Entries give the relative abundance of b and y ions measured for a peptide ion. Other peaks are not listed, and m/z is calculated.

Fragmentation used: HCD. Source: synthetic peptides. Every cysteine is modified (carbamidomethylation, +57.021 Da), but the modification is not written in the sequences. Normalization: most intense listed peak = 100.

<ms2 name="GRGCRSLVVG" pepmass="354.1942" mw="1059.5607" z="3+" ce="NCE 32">
<mass_to_charge>175.108 214.130 294.145 337.661 394.203 443.737 493.272 787.399 886.468</mass_to_charge>
<i>14 4 14 63 100 77 3 13 3</i>
<assignment>"y2" "b2" "b5(2+)" "b6(2+)" "b7(2+)" "b8(2+)" "b9(2+)" "b7" "b8"</assignment>
</ms2>

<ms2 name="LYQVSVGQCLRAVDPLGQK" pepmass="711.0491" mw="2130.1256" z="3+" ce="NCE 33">
<mass_to_charge>147.113 275.171 277.155 332.193 405.213 414.235 445.277 492.285 504.282 542.330 628.843 657.357 692.872 721.383 770.917 814.433 827.462 863.967 927.996 928.988 983.563 1009.528 1256.678 1441.758 1627.858</mass_to_charge>
<i>11 4 20 23 31 3 3 1 3 100 4 8 3 44 18 64 3 41 19 7 3 3 2 2 1</i>
<assignment>"y1" "y2" "b2" "y3" "b3" "y8(2+)" "y4" "y9(2+)" "b4" "y5" "y11(2+)" "y6" "y12(2+)" "y13(2+)" "y14(2+)" "y15(2+)" "y8" "y16(2+)" "y17(2+)" "b17(2+)" "y9" "y18(2+)" "y11" "y13" "y15"</assignment>
</ms2>

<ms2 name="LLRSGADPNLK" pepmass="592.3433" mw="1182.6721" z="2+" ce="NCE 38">
<mass_to_charge>147.113 227.175 260.197 357.201 374.240 383.277 405.727 462.749 470.309 471.293 527.330 598.367 713.394 801.410 810.447 924.490 1037.574</mass_to_charge>
<i>14 2 12 5 4 4 1 1 1 24 1 4 100 1 3 20 1</i>
<assignment>"y1" "b2" "y2" "b7(2+)" "y3" "b3" "b8(2+)" "b9(2+)" "b4" "y4" "b5" "b6" "b7" "y8" "b8" "b9" "b10"</assignment>
</ms2>

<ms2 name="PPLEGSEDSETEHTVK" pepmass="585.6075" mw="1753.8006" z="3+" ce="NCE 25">
<mass_to_charge>147.113 242.648 246.181 308.197 347.229 357.693 422.214 437.239 465.730 484.288 494.261 523.243 581.293 613.330 659.792 704.797 710.336 714.378 724.313 755.321 780.855 804.855 825.362 829.381 843.421 912.395 930.453 1041.437 1045.480 1271.527</mass_to_charge>
<i>34 10 13 4 23 28 12 6 85 23 4 22 17 35 17 29 32 83 19 38 18 43 100 75 26 32 16 21 5 5</i>
<assignment>"y1" "y4(2+)" "y2" "b3" "y3" "y6(2+)" "y7(2+)" "b4" "y8(2+)" "y4" "b5" "y9(2+)" "b6" "y5" "y12(2+)" "b13(2+)" "b7" "y6" "y13(2+)" "b14(2+)" "y14(2+)" "b15(2+)" "b8" "y15(2+)" "y7" "b9" "y8" "b10" "y9" "b12"</assignment>
</ms2>

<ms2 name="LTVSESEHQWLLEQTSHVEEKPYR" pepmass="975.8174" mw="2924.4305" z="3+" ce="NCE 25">
<mass_to_charge>175.119 215.139 435.235 529.275 563.330 572.791 623.315 687.344 692.373 751.865 808.407 821.415 883.416 891.439 920.484 957.989 1003.484 1022.018 1053.019 1090.548 1182.061 1198.585 1306.622 1356.157</mass_to_charge>
<i>16 34 40 37 45 24 34 31 24 34 29 56 47 22 44 82 39 28 35 69 32 73 100 52</i>
<assignment>"y1" "b2" "y3" "y8(2+)" "y4" "y9(2+)" "y10(2+)" "y11(2+)" "y5" "y12(2+)" "y13(2+)" "y6" "b8" "b15(2+)" "y7" "y15(2+)" "b17(2+)" "y16(2+)" "b18(2+)" "y17(2+)" "b20(2+)" "y19(2+)" "y21(2+)" "y22(2+)"</assignment>
</ms2>

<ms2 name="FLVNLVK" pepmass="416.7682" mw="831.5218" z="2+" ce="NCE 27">
<mass_to_charge>147.113 246.181 261.160 286.692 343.234 359.265 360.228 473.308 572.377 587.355 685.461</mass_to_charge>
<i>10 14 31 1 2 7 1 16 100 1 28</i>
<assignment>"y1" "y2" "b2" "y5(2+)" "y6(2+)" "y3" "b3" "y4" "y5" "b5" "y6"</assignment>
</ms2>

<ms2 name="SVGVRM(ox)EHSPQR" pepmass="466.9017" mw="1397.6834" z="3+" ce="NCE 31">
<mass_to_charge>175.119 187.108 200.619 244.129 244.135 303.178 312.664 400.230 450.703 456.721 487.262 500.237 528.754 578.288 606.799 624.321 656.333 753.364 775.377 912.436</mass_to_charge>
<i>9 17 2 4 4 2 4 31 1 12 28 6 4 3 100 9 5 1 5 1</i>
<assignment>"y1" "b2" "y3(2+)" "b3" "y4(2+)" "y2" "y5(2+)" "y3" "y7(2+)" "b8(2+)" "y4" "b9(2+)" "y8(2+)" "y9(2+)" "y10(2+)" "y5" "y11(2+)" "y6" "b7" "b8"</assignment>
</ms2>

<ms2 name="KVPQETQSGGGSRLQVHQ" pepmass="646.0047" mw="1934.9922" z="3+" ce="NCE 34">
<mass_to_charge>147.076 228.171 284.135 383.204 511.262 519.776 563.292 627.321 677.845 742.366 777.405 806.395 826.939 854.922 895.469 904.456 1038.544 1125.576 1253.635 1354.682</mass_to_charge>
<i>40 19 38 7 6 6 11 9 21 45 10 18 16 100 5 8 12 17 5 7</i>
<assignment>"y1" "b2" "y2" "y3" "y4" "y10(2+)" "y11(2+)" "y12(2+)" "y13(2+)" "y14(2+)" "b15(2+)" "y15(2+)" "b16(2+)" "y16(2+)" "b17(2+)" "y17(2+)" "y10" "y11" "y12" "y13"</assignment>
</ms2>

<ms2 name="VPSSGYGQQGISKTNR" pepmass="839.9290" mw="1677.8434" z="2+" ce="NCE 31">
<mass_to_charge>175.119 197.128 390.210 605.337 654.836 698.352 718.421 741.868 775.442 790.395 903.501 1031.559 1088.581 1482.729</mass_to_charge>
<i>4 5 14 23 5 17 4 6 16 100 15 5 28 7</i>
<assignment>"y1" "b2" "y3" "y5" "y12(2+)" "y13(2+)" "y6" "y14(2+)" "y7" "y15(2+)" "y8" "y9" "y10" "y14"</assignment>
</ms2>

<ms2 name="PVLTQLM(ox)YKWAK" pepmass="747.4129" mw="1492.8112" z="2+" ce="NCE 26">
<mass_to_charge>147.113 197.128 218.150 310.213 404.229 411.260 532.324 539.319 592.810 638.842 649.352 652.403 674.360 695.388 698.886 799.438 842.423 955.507 962.502 1083.566 1090.597 1184.613 1276.676 1297.697 1347.713</mass_to_charge>
<i>21 80 21 44 41 15 15 18 12 4 100 17 14 16 25 4 25 34 9 27 18 65 12 44 12</i>
<assignment>"y1" "b2" "y2" "b3" "y3" "b4" "y4" "b5" "y9(2+)" "b10(2+)" "y10(2+)" "b6" "b11(2+)" "y5" "y11(2+)" "b7" "y6" "y7" "b8" "y8" "b9" "y9" "b10" "y10" "b11"</assignment>
</ms2>

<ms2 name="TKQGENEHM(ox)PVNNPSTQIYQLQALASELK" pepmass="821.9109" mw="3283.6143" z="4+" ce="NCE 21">
<mass_to_charge>147.113 260.197 389.239 476.271 486.790 547.309 560.586 632.351 634.290 636.955 660.393 674.650 729.004 731.430 748.333 752.922 771.690 809.385 840.376 859.488 875.750 890.900 895.488 914.457 937.124 954.929 1011.471 1093.003 1100.631 1157.032 1213.574 1263.694</mass_to_charge>
<i>28 14 16 44 12 47 15 29 13 22 53 31 11 88 43 12 46 56 36 100 34 16 15 11 13 74 81 32 43 36 15 35</i>
<assignment>"y1" "y2" "y3" "y4" "y9(2+)" "y5" "b15(3+)" "y11(2+)" "b11(2+)" "b17(3+)" "y6" "b18(3+)" "b19(3+)" "y7" "b13(2+)" "y13(2+)" "b20(3+)" "b21(3+)" "b15(2+)" "y8" "b23(3+)" "b16(2+)" "y16(2+)" "y24(3+)" "b25(3+)" "b17(2+)" "b18(2+)" "b19(2+)" "y10" "b20(2+)" "b21(2+)" "y11"</assignment>
</ms2>